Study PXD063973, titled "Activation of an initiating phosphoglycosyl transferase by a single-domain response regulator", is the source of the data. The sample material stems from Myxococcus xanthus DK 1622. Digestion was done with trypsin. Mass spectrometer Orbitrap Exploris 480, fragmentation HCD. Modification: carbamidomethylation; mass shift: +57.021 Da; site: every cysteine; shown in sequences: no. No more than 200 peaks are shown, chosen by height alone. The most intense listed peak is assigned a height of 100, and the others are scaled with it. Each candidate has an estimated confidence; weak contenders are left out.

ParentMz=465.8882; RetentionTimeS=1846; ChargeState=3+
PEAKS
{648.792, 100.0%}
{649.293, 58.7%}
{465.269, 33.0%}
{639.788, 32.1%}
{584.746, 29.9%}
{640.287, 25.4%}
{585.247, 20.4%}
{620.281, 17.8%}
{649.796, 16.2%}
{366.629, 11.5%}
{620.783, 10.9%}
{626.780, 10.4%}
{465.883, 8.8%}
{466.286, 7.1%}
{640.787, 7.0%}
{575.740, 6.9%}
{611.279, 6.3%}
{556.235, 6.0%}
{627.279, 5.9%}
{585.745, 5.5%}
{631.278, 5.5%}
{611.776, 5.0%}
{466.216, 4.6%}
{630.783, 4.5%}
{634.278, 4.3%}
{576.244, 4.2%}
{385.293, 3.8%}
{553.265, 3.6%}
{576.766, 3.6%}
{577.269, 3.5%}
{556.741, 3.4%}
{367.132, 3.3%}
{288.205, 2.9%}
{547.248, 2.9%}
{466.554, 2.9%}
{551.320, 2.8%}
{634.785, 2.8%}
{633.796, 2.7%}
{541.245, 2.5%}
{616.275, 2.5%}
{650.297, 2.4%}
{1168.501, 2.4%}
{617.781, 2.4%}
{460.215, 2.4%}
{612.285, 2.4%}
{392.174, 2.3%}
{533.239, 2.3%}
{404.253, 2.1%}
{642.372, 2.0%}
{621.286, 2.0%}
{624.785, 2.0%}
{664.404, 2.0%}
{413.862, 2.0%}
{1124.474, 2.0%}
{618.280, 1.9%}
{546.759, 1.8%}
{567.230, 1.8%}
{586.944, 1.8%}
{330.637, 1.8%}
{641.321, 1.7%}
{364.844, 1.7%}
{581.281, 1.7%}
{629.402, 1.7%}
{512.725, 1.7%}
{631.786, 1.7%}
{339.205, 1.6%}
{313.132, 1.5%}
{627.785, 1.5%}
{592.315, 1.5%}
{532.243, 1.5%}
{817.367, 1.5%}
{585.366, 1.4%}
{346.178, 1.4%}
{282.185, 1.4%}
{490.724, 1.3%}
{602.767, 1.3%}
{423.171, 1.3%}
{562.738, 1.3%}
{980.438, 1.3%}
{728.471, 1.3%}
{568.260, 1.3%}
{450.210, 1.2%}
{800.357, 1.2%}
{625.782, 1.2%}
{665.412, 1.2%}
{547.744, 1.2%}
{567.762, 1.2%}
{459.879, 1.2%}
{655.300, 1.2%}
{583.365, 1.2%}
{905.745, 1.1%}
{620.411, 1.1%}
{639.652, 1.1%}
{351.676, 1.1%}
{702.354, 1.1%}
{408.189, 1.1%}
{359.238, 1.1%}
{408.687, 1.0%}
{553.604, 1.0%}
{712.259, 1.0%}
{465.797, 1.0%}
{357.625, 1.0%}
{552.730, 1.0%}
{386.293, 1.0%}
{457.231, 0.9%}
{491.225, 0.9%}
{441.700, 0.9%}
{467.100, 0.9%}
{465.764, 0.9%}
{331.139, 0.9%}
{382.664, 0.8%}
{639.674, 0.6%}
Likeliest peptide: VGSATYDLFSLGK with a calcium ion in place of two protons (+37.947 Da) (unlocalised)
P(correct): 0.90
Close rivals: -
Protein match: Aconitate hydratase (acnA, Q1DCK3)
Residues: 13-25
Organism: Myxococcus xanthus
Precursor neutral mass: 1394.643 Da
Annotated peaks:
y4: 404.253
parent-H2O+++: 459.879
parent-NH3+++: 460.215
parent+++: 465.883
parent+++ M+1: 466.216
parent+++ M+2: 466.554
y8++: 490.724
y8++ M+1: 491.225
y9-H2O++: 532.243
y9++: 541.245
y5: 551.320
y10-H2O++: 567.762
y10-NH3++: 568.260
y10++: 576.766
y10++ M+1: 577.269
y11-H2O++: 611.279
y11-H2O++ M+1: 611.776
y11++: 620.281
y11++ M+1: 620.783
y11++ M+2: 621.286
y12-H2O++: 639.788
y12-H2O++ M+1: 640.287
y12-H2O++ M+2: 640.787
y12++: 648.792
y12++ M+1: 649.293
y12++ M+2: 649.796
y12++ M+3: 650.297
y6: 664.404
y6 M+1: 665.412
y7-NH3: 800.357
y7: 817.367
y8: 980.438